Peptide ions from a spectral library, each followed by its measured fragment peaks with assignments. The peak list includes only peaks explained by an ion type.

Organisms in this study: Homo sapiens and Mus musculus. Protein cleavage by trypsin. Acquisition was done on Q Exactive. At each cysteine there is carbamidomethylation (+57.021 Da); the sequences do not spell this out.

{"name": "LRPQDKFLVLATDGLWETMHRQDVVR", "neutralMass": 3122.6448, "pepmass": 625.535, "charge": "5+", "peakList": [[253.17,173,"b2-NH3"],[270.19,178,"b2"],[274.10,72,"int TDG"],[373.25,84,"y3"],[455.25,171,"y7^2"],[486.24,136,"y11^3"],[520.77,77,"y8^2"],[549.33,99,"b9^2"],[571.30,331,"y9^2"],[605.87,147,"b10^2"],[610.33,100,"b5"],[635.82,540,"y10^2"],[720.34,88,"y11-NH3^2"],[728.86,999,"y11^2"],[738.42,103,"b6"],[777.93,117,"b14^2"],[778.43,148,"b14^2+i"],[813.91,278,"y13^2"],[871.41,172,"y14^2"],[921.95,164,"y15^2"]]}
Confidence in the match: 99%

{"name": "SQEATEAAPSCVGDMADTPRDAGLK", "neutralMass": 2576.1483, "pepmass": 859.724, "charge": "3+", "peakList": [[188.10,36,"a2"],[198.09,36,"b2-H2O"],[199.07,72,"b2-NH3"],[201.09,44,"int EA"],[216.10,461,"b2"],[231.10,36,"int TE"],[284.12,70,"int EAT-H2O"],[302.13,125,"int EAT"],[328.11,59,"b3-NH3"],[345.14,262,"b3"],[373.17,64,"int ATEA"],[388.26,154,"y4"],[399.15,58,"b4-NH3"],[416.18,106,"b4"],[499.21,51,"b5-H2O"],[517.22,45,"b5"],[616.24,117,"int PSCVGD"],[628.26,52,"b6-H2O"],[673.82,35,"y13^2"],[699.29,57,"b7-H2O"],[717.30,39,"b7"],[756.44,108,"y7"],[770.33,50,"b8-H2O"],[803.37,63,"y15^2"],[846.89,51,"y16^2"],[847.39,67,"y16^2+i"],[857.48,244,"y8"],[886.41,57,"y17-H2O^2"],[895.41,999,"y17^2"],[930.93,356,"y18^2"],[966.45,228,"y19^2"],[972.51,92,"y9"],[1022.47,41,"y20-NH3^2"],[1030.97,105,"y20^2"],[1043.55,87,"y10"],[1081.50,151,"y21^2"],[1117.02,76,"y22^2"],[1117.52,122,"y22^2+i"],[1172.53,33,"y23-H2O^2"],[1174.59,155,"y11"],[1181.54,94,"y23^2"],[1289.61,52,"y12"],[1346.64,225,"y13"],[1445.69,77,"y14"],[1692.78,32,"y16"],[1789.82,156,"y17"]]}
Confidence in the match: 99%

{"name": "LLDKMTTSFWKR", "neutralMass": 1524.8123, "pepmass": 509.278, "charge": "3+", "peakList": [[120.08,824,"immonium F"],[159.09,208,"immonium W"],[175.12,807,"y1"],[199.18,999,"a2"],[227.18,232,"b2"],[303.21,265,"y2"],[375.17,127,"int DKM"],[471.58,125,"y11^3"],[488.25,153,"int LDKM"],[489.29,507,"y3"],[528.76,165,"y8^2"],[592.81,347,"y9^2"],[603.79,204,"b10-NH3^2"],[636.36,297,"y4"],[641.32,133,"y10-H2O^2"],[650.33,530,"y10^2"],[706.87,435,"y11^2"],[723.40,435,"y5"],[824.44,467,"y6"],[925.48,646,"y7"],[1056.52,455,"y8"]]}
Confidence in the match: 99%